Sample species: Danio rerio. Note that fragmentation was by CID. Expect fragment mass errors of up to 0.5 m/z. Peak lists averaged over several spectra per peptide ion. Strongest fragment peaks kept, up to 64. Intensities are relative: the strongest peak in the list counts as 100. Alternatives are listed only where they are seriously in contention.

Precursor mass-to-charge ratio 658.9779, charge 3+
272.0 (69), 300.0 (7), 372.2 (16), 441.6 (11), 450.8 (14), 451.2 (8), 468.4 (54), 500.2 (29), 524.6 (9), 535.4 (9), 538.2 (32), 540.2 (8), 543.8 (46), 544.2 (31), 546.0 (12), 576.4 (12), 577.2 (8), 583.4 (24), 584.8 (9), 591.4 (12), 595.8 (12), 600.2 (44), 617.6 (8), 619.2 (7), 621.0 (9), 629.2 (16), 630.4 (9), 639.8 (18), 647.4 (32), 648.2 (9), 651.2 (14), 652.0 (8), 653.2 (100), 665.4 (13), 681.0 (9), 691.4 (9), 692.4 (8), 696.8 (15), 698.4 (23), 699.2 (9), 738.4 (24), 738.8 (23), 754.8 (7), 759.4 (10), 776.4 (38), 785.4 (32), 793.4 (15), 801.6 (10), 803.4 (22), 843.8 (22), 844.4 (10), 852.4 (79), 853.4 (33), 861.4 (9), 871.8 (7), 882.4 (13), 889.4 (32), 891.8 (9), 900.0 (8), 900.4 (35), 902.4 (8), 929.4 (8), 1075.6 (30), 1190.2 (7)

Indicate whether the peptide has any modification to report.
No modifications to list.

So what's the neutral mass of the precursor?
It comes to 1973.912 Da, via (m/z − 1.00728) × 3.

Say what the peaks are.
272.0 = y2; 372.2 = b4; 450.8 = y8++; 468.4 = y4; 500.2 = b5; 538.2 = b9++; 543.8 = y9++; 583.4 = y5; 595.8 = b10++; 600.2 = y10++; 619.2 = a6; 647.4 = b6; 653.2 = precursor-H2O+++; 696.8 = b12++; 698.4 = y6; 738.4 = y12++; 754.8 = b13++; 759.4 = b7-NH3; 776.4 = b7; 785.4 = y7; 852.4 = b15++ or y14++; 889.4 = b8; 900.4 = y8; 1075.6 = b9

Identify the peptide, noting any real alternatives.
1. SGQVQFELWDSDDPVPR, 99%

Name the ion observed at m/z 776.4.
Peak m/z 776.4 -> b7: the first 7 residues (SGQVQFE), charge 1+.

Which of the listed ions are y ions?
y2, y4, y5, y6, y7, y8, y9, y10 and y12.

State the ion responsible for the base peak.
The signal at m/z 653.2 is annotated precursor-H2O+++: the whole peptide after loss of water.

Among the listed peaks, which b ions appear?
b4, b5, b6, b7, b8, b9, b10, b12 and b13.